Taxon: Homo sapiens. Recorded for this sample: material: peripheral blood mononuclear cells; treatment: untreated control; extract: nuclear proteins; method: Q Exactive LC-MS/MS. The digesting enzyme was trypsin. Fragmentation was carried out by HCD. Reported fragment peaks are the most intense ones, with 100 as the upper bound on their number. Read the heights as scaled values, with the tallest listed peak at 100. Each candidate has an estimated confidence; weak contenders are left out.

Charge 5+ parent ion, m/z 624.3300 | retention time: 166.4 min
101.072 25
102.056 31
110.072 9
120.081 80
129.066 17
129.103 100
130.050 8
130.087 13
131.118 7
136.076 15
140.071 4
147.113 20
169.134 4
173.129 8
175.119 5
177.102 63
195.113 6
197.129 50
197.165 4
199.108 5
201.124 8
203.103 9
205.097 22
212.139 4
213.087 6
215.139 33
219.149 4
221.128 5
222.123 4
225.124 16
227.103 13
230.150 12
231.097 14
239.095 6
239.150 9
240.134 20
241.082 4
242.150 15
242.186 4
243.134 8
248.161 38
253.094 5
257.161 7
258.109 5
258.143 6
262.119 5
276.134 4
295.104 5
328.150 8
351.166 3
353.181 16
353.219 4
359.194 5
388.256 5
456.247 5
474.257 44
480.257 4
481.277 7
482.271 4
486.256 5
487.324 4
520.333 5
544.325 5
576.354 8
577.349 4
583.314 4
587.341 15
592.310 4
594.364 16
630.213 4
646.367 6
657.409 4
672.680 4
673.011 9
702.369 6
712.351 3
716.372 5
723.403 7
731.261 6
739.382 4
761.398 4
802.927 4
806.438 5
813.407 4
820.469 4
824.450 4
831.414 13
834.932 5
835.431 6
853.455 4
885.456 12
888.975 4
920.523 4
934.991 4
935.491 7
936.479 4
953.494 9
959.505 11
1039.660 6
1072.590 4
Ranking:
#1 EIQKLETELQEATKEFQIKEDIPETK - high
Theoretical neutral mass: 3116.6129 Da
Intensity explained: 61%
Bonds covered: 14 of 25
Protein: N-myc-interactor (NMI, Q13287)
Observed mass: 3116.614 Da
Residues whose order the peaks leave open: E1-I2, Q3-E8, L9-Q10, K14-Q17, P23-E24
Identified fragments: 101.072 is Q immonium, 102.056 is a(1), 120.081 is F immonium, 129.103 is y(1)-H2O, 130.087 is y(1)-NH3, 147.113 is y(1), 199.108 is int PE-CO, 203.103 is int ET-CO, 213.087 is int ET-H2O, 215.139 is a(2), 225.124 is b(2)-H2O, 227.103 is int PE, 230.150 is y(2)-H2O, 231.097 is int ET, 240.134 is int KE-H2O, 242.150 is int IQ, 242.186 is int KL, 243.134 is b(2), 248.161 is y(2), 257.161 is int QK, 258.109 is int QE, 258.143 is int KE, 276.134 is int FQ, 328.150 is int PET, 353.181 is b(3)-H2O, 359.194 is y(3)-H2O, 456.247 is y(4)-H2O, 474.257 is y(4), 480.257 is y(8)++, 481.277 is b(4)-H2O, 486.256 is b(8)++, 587.341 is y(5), 592.310 is y(10)-NH3++, 594.364 is b(5)-H2O, 702.369 is y(6), 723.403 is b(6)-H2O, 802.927 is y(13)++, 813.407 is y(7)-H2O, 824.450 is b(7)-H2O, 831.414 is y(7), 853.455 is y(14)++, 888.975 is y(15)++, 953.494 is y(16)++, 959.505 is y(8), 1072.590 is y(9)